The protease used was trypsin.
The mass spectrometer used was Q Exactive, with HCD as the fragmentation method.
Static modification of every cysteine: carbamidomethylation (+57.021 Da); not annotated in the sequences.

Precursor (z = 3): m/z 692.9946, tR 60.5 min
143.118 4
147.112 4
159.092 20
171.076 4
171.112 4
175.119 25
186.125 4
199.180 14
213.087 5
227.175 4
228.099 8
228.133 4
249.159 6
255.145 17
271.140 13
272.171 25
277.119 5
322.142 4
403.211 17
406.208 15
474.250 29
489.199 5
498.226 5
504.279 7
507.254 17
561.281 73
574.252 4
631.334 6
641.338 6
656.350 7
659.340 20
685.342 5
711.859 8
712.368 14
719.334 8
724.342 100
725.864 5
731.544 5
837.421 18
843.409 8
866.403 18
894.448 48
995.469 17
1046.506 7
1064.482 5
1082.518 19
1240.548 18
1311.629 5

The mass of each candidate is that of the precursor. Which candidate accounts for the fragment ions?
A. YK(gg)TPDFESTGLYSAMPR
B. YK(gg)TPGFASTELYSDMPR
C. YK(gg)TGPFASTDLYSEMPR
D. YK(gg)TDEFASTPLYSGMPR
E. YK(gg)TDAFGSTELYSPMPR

YK(gg)TPDFESTGLYSAMPR, candidate A.

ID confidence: 99%
Explained peaks: 175.119 y1; 272.171 y2; 403.211 y3; 474.250 y4; 561.281 y5; 724.342 y6; 837.421 y7; 894.448 y8; 1082.518 y10; 406.208 b2; 507.254 b3; 719.334 b5; 866.403 b6; 498.226 b7^2; 1240.548 b10; 255.145 y2-NH3; 143.118 int(GL-CO); 171.112 int(GL); 213.087 int(PD); 277.119 int(FE); 489.199 int(PDFE)